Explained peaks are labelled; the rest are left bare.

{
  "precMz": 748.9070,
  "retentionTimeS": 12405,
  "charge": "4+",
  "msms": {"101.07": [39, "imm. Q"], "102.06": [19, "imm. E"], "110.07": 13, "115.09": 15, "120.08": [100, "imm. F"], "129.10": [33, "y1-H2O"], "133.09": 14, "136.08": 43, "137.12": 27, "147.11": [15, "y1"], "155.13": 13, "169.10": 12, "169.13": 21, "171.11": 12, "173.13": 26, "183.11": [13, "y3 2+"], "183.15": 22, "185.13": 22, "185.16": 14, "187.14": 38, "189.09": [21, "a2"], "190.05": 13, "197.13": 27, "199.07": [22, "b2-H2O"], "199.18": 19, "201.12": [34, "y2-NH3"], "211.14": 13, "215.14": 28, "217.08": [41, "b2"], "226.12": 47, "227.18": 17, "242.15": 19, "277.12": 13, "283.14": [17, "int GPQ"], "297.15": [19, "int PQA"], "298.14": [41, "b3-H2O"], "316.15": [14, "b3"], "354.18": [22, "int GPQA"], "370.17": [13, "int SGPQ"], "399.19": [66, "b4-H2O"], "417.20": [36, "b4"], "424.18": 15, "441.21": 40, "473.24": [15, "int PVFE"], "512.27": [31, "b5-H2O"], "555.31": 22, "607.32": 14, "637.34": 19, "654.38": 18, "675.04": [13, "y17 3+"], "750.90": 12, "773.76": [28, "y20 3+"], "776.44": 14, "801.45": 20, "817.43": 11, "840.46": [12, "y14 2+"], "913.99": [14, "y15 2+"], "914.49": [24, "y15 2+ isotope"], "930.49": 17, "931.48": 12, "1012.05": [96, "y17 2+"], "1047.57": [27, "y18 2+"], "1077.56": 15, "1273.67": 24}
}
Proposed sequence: DTVTISGPQAPVFEFVEQLRKEGVFAK
Probability: 90%
Precursor error: +9.5 ppm
Backbone bonds with an ion: 10 of 26
Protein: Fatty acid synthase (FASN, P49327)
Protein positions: 647-673
Taxon: Homo sapiens
Residues whose order the peaks leave open: D1-T2, I5-G7, P8-Q9, P11-V12, E14-V24, F25-A26

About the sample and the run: The biological source of the sample is Homo sapiens. Sample details: material: prostate tissue (FFPE radical prostatectomy); extract: whole cell protein extract, SAX fractionated; method: Super-SILAC spike-in reference, Q Exactive. enzyme=trypsin. Acquired with HCD fragmentation.